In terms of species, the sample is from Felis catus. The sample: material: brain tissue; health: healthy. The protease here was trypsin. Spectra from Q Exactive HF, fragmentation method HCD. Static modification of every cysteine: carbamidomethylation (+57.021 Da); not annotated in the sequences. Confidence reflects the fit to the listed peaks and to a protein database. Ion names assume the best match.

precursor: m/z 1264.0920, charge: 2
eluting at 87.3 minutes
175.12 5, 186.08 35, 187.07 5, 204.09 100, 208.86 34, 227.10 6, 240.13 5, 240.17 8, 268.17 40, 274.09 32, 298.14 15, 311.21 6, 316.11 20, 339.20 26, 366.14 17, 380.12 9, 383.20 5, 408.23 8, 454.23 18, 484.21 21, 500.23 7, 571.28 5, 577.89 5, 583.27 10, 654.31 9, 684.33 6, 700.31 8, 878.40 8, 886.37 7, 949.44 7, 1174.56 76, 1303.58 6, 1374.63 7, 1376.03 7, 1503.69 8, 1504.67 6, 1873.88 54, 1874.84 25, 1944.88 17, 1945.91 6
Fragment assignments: 878.40 y9, 949.44 y10, 1174.56 y13, 1303.58 y14, 1374.63 y15, 1503.69 y16, 1873.88 y20, 1944.88 y21, 187.07 b2, 316.11 b3, 484.21 b5, 583.27 b6, 654.31 b7, 268.17 internal PAV, 298.14 internal AEP, 339.20 internal PAVA, 500.23 internal PSSVE, 571.28 internal PSSVEA
Putative peptide: DAEPAVAPSSVEAEPAGACAGATEAAK
Estimated probability: 90%
Other candidates: nothing close
Formula: C104H167N29O42S; Monoisotopic mass: 2526.1544 Da; Mass error: +5.9 ppm; Share of listed intensity explained: 49%; Protein: CS domain-containing protein (NUDCD3, A0ABI7XQ63); Position in protein: 131-157; Protein's organism: Felis catus; Measured neutral mass: 2526.169 Da